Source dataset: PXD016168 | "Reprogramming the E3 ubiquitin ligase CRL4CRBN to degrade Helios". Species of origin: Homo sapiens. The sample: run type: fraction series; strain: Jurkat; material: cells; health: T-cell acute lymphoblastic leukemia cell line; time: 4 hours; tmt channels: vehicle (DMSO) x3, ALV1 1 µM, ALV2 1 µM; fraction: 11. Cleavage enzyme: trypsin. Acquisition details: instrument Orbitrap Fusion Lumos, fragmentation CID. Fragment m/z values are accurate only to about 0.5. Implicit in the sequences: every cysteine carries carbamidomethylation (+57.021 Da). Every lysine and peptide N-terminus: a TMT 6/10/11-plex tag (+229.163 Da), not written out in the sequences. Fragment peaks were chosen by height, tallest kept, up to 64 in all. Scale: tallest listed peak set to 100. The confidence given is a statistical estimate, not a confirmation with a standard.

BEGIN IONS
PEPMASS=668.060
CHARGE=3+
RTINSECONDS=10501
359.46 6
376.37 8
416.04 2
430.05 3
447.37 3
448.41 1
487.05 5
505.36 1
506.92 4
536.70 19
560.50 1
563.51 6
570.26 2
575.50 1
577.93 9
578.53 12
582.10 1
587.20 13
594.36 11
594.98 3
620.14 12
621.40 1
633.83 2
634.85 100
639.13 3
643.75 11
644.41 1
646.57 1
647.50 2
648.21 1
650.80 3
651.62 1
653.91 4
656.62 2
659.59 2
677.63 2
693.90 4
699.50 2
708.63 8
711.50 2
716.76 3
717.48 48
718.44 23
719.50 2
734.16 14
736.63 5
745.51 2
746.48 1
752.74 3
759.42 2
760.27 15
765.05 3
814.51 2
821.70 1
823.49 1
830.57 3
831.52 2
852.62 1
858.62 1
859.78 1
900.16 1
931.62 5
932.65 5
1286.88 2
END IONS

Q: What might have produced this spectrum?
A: GVPYVINVTLPDEK
Confidence: confident
Not ruled out: nothing close

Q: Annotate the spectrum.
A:
- 634.85: b10-H2O(2+)
- 717.48: y4
- 718.44: y4 M+1
- 536.70: b8(2+)
- 760.27: y11(2+)
- 587.20: b9(2+)
- 643.75: b10(2+)
- 577.93: b9-H2O(2+)
- 376.37: y1
- 931.62: y6
- 487.05: b7(2+)
- 506.92: y7-H2O(2+)
- 830.57: y5
- 831.52: y5 M+1

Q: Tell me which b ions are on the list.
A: b7, b8, b9 and b10.